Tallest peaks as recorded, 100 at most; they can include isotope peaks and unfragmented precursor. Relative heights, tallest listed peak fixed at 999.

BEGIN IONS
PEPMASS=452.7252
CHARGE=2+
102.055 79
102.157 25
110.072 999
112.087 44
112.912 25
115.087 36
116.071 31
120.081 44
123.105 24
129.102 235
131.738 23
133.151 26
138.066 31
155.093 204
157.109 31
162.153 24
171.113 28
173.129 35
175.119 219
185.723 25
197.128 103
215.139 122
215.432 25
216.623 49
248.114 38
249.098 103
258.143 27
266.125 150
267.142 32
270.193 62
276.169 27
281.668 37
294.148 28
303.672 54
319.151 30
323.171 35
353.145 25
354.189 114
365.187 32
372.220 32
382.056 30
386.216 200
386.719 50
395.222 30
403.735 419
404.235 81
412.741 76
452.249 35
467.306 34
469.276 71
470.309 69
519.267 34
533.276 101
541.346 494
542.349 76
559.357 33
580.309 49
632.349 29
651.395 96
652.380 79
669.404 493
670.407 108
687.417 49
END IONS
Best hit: HQAS(ph)LIR (99%)
Theoretical neutral mass: 903.4328 Da; Mass error: +3.4 ppm; Intensity explained: 58%; Cleavages seen: 2 of 6; Species: Homo sapiens; Stretches of unproven order: H1-Q2, A3-I6
Fragment ions: 110.072: imm. H, 112.087: imm. R-NH3, 157.109: y1-H2O, 175.119: y1, 248.114: b2-H2O, 249.098: b2-NH3, 266.125: b2, 270.193: y2-H2O, 319.151: b3-H2O, 403.735: p-H3PO4++, 404.235: p-H3PO4++ M+1, 470.309: y4-H3PO4, 519.267: b5-H3PO4, 541.346: y5-H3PO4, 542.349: y5-H3PO4 M+1, 632.349: b6-H3PO4, 669.404: y6-H3PO4, 670.407: y6-H3PO4 M+1

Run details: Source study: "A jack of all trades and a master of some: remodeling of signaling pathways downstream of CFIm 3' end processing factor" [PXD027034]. Sampled organism(s): Homo sapiens. Recorded for this sample: material: cultured cells (cell line). Acquisition was done on Q Exactive HF.